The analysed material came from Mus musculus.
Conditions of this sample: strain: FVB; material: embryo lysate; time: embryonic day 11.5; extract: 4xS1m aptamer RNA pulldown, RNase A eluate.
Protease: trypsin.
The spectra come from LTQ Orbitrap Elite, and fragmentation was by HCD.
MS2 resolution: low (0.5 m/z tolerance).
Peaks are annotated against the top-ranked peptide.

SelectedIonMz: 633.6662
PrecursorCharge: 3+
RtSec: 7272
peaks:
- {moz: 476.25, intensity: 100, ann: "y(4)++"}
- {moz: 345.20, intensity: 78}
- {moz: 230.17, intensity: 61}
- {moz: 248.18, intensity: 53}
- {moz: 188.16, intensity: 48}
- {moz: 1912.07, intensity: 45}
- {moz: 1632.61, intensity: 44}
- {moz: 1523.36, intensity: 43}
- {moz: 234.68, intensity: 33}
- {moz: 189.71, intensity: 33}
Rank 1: [Acetyl]-M[Oxidation]APFRC[Carbamidomethyl]QK[TMT6plex]C[Carbamidomethyl]GK[TMT6plex] - high
Molecular formula: C75[13C]8H137N21[15N]2O21S3 | Calculated mass: 1897.9731 Da | Mass error: +2.0 ppm | Explained intensity: 19% | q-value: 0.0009 | Protein: Pleiomorphic adenoma gene-like 1 (Plagl1, Q9JLQ4) | Species: Mus musculus | Order not fixed by the main ion series: M1-Q7, K8-K11